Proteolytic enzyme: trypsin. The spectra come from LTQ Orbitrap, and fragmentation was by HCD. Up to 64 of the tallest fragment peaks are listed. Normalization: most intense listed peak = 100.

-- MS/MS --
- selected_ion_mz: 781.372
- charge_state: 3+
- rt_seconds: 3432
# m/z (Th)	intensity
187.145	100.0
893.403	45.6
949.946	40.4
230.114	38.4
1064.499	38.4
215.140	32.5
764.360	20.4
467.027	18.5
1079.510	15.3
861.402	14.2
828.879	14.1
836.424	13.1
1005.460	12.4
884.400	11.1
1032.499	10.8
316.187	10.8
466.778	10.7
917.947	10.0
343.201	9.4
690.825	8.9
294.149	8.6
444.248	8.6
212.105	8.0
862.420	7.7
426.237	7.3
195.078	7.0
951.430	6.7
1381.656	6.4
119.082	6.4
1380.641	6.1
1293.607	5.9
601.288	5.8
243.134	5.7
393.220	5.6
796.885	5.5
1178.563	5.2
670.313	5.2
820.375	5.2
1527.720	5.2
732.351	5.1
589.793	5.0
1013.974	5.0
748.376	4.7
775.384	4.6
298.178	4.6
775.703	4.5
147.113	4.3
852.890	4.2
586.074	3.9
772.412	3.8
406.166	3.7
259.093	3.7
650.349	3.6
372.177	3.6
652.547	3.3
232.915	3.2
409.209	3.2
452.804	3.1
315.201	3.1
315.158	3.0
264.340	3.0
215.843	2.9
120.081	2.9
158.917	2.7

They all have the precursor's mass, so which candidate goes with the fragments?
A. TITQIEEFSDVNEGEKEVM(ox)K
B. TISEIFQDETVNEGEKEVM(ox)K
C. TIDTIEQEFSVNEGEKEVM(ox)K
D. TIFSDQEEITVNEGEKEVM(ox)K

Option A.

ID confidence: very high
Fragment assignments:
147.11: y1 +K
294.15: y2 +M(ox)
393.22: y3 +V
836.42: y7
1079.51: y9 +NE
589.79: y10^2 +V
1293.61: y11 +D
1380.64: y12 +S
690.83: y12^2
1527.72: y13 +F
764.36: y13^2
828.88: y14^2 +E
893.40: y15^2 +E
949.95: y16^2 +I
1013.97: y17^2 +Q
1064.50: y18^2 +T
215.14: b2 +TI
316.19: b3 +T
444.25: b4 +Q
796.89: y14-CH4SO^2
820.38: y14-NH3^2
861.40: y15-CH4SO^2
884.40: y15-H2O^2
917.95: y16-CH4SO^2
1005.46: y17-NH3^2
298.18: b3-H2O
426.24: b4-H2O
1032.50: b9-NH3
187.15: a2
775.38: p-H2O^3
775.70: p-NH3^3
212.11: TQ-H2O internal
230.11: TQ internal
243.13: IE internal
259.09: EE internal
343.20: ITQ internal
372.18: IEE internal
406.17: EEF internal
120.08: imm(F)
1381.66: y12+i